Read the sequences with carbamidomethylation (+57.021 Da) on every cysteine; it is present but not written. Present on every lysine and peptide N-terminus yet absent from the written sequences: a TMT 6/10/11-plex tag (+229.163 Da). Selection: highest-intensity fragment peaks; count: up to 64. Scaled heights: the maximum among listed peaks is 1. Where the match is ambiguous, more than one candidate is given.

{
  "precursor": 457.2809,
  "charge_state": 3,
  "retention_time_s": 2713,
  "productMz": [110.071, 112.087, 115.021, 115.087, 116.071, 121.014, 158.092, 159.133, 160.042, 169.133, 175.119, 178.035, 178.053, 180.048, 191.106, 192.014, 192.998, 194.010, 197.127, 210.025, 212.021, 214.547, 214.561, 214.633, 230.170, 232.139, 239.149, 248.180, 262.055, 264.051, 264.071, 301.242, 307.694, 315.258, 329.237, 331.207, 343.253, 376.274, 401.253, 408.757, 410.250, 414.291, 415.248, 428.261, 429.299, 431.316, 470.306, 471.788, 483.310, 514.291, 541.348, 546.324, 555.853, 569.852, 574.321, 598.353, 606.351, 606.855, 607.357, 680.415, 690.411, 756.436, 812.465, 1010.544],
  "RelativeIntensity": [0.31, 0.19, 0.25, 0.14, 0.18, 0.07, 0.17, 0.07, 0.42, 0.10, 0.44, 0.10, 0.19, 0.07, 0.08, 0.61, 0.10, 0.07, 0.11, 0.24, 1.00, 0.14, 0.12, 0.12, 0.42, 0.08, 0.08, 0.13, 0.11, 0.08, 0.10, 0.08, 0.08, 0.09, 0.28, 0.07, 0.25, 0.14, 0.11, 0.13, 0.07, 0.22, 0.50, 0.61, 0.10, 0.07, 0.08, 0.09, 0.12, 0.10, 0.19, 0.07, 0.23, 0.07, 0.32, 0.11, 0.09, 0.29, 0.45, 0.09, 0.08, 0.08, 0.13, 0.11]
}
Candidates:
* IACVRIPVGR - more likely than not, 65%
* LACVRIPVGR - less likely, 35%
Precursor neutral mass: 1368.821 Da
Assigned peaks for the first candidate:
- immonium R-NH3, 112.087
- y(1)-NH3, 158.092
- y(1), 175.119
- y(4)++, 214.633
- cleaved tag, 230.170
- y(2), 232.139
- a(1), 315.258
- y(3), 331.207
- b(1), 343.253
- y(4)-H2O, 410.250
- b(2), 414.291
- b(5)++, 415.248
- y(4), 428.261
- b(6)++, 471.788
- y(9)++, 514.291
- y(5), 541.348
- a(3), 546.324
- b(8)++, 569.852
- b(3), 574.321
- b(9)++, 598.353
- y(6)-NH3, 680.415
- b(5)-NH3, 812.465
- y(9)-NH3, 1010.544

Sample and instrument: The protein sample was treated with trypsin for digestion.